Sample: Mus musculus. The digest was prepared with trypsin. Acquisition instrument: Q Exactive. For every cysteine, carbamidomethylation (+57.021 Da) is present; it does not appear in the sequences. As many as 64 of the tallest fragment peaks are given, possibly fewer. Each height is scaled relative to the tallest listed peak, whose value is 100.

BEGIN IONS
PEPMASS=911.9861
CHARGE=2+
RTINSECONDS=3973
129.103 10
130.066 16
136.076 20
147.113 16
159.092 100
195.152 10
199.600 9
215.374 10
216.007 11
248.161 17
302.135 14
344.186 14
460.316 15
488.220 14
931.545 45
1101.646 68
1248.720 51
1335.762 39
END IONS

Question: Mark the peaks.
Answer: 159.092 is imm. W, 1101.646 is y10, 1248.720 is y11, 931.545 is y8, 1335.762 is y12, 248.161 is y2, 147.113 is y1, 460.316 is y4, 302.135 is b3, 488.220 is b4, 129.103 is y1-H2O

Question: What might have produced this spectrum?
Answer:
* SDVWSFGILQTELVTK [99%]

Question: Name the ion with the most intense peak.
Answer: Peak m/z 159.092 -> imm. W: the immonium ion of tryptophan.

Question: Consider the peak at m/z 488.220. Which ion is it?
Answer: The ion b4 gives the peak at m/z 488.220; it corresponds to the first 4 residues (SDVW), charge 1+.